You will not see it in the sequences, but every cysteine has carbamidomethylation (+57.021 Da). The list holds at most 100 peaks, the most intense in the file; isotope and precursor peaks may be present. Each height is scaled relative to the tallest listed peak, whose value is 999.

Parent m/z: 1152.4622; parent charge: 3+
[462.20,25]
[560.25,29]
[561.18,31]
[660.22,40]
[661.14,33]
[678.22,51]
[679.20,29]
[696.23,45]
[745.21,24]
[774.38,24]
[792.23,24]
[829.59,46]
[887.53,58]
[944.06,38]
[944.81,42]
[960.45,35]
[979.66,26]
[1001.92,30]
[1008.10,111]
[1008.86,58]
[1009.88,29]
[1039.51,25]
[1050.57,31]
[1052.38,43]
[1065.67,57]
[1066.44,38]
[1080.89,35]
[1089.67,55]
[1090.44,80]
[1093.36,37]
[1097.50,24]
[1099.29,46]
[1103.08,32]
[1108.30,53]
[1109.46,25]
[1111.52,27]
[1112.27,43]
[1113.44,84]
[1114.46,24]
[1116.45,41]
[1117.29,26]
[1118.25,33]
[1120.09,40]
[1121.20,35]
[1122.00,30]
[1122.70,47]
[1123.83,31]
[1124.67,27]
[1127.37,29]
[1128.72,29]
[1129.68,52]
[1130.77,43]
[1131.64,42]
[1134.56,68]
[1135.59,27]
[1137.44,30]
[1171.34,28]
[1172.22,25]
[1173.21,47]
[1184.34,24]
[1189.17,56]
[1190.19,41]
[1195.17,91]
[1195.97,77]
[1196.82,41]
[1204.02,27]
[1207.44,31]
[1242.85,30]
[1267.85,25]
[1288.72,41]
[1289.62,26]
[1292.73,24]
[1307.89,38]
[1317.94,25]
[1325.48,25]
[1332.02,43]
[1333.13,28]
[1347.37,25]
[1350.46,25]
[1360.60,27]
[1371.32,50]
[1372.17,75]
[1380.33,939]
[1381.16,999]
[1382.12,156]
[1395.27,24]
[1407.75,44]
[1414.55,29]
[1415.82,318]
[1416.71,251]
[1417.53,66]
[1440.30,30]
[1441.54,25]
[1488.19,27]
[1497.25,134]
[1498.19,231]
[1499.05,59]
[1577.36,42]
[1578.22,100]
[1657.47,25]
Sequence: TSLCYAPSWVCDGAN(+0.98)DCGDYSDERDCPGVK (prob. 0.40); alternatively TSLCYAPSWVCDGANDCGDYSDERDCPGVK isolated at M+1 (prob. 0.40); alternatively something else (prob. 0.20)
Annotated peaks for the leading candidate: 1380.33: y24^2, 1415.82: y25^2, 1008.10: y18^2 or b18^2, 1195.17: y21^2, 696.23: b6, 1332.02: y23^2, 960.45: y8, 560.25: y5, 462.20: b4

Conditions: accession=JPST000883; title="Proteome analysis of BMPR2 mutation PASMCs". Sampled organism(s): Mus musculus. Sample conditions: material: pulmonary artery smooth muscle cells; genotype: BMPR2 mutant, PERK conditional knockout; treatment: hypoxia. Digestion protease: trypsin. Run on Orbitrap Fusion ETD. The fragment scans are low resolution (about ±0.5 m/z).